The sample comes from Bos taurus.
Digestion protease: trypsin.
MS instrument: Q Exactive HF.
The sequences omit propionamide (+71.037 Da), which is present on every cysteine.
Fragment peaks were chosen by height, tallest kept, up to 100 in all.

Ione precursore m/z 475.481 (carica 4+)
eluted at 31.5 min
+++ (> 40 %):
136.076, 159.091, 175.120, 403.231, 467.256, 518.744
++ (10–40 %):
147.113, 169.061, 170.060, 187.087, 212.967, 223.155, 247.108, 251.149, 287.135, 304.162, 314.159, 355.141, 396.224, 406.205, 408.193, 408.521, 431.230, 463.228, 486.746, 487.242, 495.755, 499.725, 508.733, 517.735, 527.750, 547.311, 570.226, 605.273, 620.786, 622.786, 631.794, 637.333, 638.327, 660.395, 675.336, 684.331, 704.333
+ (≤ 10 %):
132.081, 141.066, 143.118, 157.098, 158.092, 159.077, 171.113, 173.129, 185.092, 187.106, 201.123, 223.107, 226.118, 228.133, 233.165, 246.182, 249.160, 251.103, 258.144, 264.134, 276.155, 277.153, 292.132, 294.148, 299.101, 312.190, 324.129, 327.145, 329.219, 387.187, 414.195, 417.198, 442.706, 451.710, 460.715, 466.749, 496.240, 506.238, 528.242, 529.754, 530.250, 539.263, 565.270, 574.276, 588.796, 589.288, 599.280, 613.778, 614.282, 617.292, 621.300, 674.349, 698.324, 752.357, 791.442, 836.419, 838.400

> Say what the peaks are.
136.076: imm. Y | 158.092: y1-NH3 | 159.077: a2 | 169.061: b2-H2O | 175.120: y1 | 287.135: y2-NH3 | 304.162: y2 | 324.129: b3 | 403.231: y3 | 408.193: b8-H2O++ | 417.198: b8++ | 451.710: b9-H2O++ | 460.715: b9++ | 508.733: b10-H2O++ | 517.735: b10++ | 565.270: b11-H2O++ | 574.276: b11++ | 622.786: b12-H2O++ | 631.794: b12++ | 637.333: y5 | 752.357: y6

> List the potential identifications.
EGHTAVHTSNLDYAVER
Estimated confidence: confident
Alternative assignments: none